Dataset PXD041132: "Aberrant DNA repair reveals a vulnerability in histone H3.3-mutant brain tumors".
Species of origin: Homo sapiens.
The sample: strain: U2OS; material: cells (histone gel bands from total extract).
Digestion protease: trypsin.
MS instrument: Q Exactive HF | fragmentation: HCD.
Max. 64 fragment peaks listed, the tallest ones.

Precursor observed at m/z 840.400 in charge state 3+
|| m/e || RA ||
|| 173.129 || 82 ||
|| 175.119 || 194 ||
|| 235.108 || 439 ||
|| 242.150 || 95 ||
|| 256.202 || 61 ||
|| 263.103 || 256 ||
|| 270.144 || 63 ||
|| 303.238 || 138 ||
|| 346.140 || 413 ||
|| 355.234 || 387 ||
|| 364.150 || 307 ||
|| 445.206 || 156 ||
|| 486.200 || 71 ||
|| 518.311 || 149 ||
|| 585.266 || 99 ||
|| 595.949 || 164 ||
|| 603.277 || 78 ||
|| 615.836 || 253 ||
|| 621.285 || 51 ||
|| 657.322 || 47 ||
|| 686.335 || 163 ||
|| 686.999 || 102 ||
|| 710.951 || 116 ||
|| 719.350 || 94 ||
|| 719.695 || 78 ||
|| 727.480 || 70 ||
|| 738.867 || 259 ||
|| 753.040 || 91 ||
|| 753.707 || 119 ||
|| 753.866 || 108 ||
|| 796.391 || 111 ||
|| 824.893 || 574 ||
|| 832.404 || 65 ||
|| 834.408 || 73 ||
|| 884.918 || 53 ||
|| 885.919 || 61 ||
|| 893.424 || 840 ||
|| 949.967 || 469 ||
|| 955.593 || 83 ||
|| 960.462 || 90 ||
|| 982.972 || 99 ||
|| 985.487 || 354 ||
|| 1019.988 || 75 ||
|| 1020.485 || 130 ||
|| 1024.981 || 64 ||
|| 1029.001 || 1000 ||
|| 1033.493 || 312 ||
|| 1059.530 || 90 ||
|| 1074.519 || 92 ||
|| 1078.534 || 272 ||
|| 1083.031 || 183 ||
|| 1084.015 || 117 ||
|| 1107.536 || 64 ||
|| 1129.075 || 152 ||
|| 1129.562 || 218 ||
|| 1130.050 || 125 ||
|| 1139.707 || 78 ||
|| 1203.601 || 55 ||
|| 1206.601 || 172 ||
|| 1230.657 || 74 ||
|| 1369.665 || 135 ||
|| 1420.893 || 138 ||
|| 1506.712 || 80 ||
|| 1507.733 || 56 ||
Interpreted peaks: 1029.001 y17(2+), 893.424 y14(2+), 824.893 y13(2+), 949.967 y15(2+), 235.108 a2, 346.140 b3-18, 985.487 y16(2+), 364.150 b3, 1078.534 y18(2+), 738.867 y11(2+), 263.103 b2, 615.836 y9(2+), 175.119 y1, 445.206 b4-18, 518.311 y4, 1020.485 y17-17(2+), 796.391 y12(2+), 753.040 y19(3+), 603.277 b6-18, 1019.988 y17-18(2+), 1230.657 y9, 834.408 precursor-18(3+), 1107.536 b19(2+), 884.918 y14-17(2+), 621.285 b6
Best match: DFTVSALHGDMDQK[Propionyl]ERDVIMR (prob. 90%)
Modified residues: propionylation on K14; Elemental formula: C106H171N31O36S2; Backbone bonds with an ion: 13 of 20; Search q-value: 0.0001; Protein: Eukaryotic initiation factor 4A-II (EIF4A2, Q14240); Residues: 297-317; Precursor neutral mass: 2518.178 Da; Residues the ladder does not order: D1-F2, M11-D12, Q13-D17, V18-I19